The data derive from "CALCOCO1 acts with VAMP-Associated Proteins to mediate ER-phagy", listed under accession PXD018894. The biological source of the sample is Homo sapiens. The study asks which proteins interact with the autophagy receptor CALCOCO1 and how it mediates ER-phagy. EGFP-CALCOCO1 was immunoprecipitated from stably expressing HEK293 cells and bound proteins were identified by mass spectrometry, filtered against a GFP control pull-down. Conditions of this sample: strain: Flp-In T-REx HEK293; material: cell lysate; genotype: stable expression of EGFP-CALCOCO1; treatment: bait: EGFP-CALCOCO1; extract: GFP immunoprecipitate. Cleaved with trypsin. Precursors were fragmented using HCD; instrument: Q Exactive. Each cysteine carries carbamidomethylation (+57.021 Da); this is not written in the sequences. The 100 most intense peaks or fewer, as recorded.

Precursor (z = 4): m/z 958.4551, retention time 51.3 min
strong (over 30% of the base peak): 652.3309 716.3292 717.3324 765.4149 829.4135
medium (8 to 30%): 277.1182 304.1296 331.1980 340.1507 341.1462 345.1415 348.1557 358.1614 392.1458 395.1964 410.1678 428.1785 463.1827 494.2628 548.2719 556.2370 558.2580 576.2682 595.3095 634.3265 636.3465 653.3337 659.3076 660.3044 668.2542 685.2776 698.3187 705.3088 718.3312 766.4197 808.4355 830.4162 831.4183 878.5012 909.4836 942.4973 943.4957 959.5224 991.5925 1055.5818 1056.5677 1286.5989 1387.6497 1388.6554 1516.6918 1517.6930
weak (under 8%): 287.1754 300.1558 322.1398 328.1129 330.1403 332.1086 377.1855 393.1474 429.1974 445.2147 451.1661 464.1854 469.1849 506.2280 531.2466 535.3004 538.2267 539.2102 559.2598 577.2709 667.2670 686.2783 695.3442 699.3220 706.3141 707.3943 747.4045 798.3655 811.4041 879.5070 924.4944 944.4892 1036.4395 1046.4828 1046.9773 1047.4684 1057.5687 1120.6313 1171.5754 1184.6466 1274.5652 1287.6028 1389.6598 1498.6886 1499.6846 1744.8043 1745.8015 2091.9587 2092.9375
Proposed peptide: AFEDLETDDFTTATGHINLPENSQELLLGTYM(+15.99)TK, 90%
PTMs: oxidation on M32
Formula: C167H256N40O61S
Theoretical neutral mass: 3829.7880 Da
Mass error: +0.9 ppm
Bond coverage: 12 of 33
Organism: Homo sapiens
Observed mass: 3829.791 Da
Assignments:
internal GTY-H2O	304.1296
internal GTY	322.1398
internal NSQ	330.1403
y3-CH4SO	331.1980
internal TDD	332.1086
internal EDL-H2O	340.1507
internal PEN	341.1462
internal SQE	345.1415
b3	348.1557
internal EDL	358.1614
y3-H2O	377.1855
internal FED	392.1458
internal FED isotope	393.1474
y3	395.1964
internal PENS	428.1785
b4	463.1827
b4 isotope	464.1854
y4-CH4SO	494.2628
a5	548.2719
internal PENSQ	556.2370
y4	558.2580
y4 isotope	559.2598
b5	576.2682
b5 isotope	577.2709
y5-CH4SO	595.3095
y6-CH4SO	652.3309
y6-CH4SO isotope	653.3337
y5	659.3076
internal PENSQE	685.2776
internal PENSQE isotope	686.2783
y6-H2O	698.3187
y6-H2O isotope	699.3220
b6	705.3088
b6 isotope	706.3141
y6	716.3292
y6 isotope	717.3324
y6 2nd isotope	718.3312
y7-CH4SO	765.4149
y7-CH4SO isotope	766.4197
y7-H2O	811.4041
y7	829.4135
y7 isotope	830.4162
y7 2nd isotope	831.4183
y8-CH4SO	878.5012
y8-CH4SO isotope	879.5070
y8-H2O	924.4944
y8	942.4973
y8 isotope	943.4957
b19++	1046.4828
b19++ isotope	1046.9773
y9	1055.5818
y10-CH4SO	1120.6313
b19	2091.9587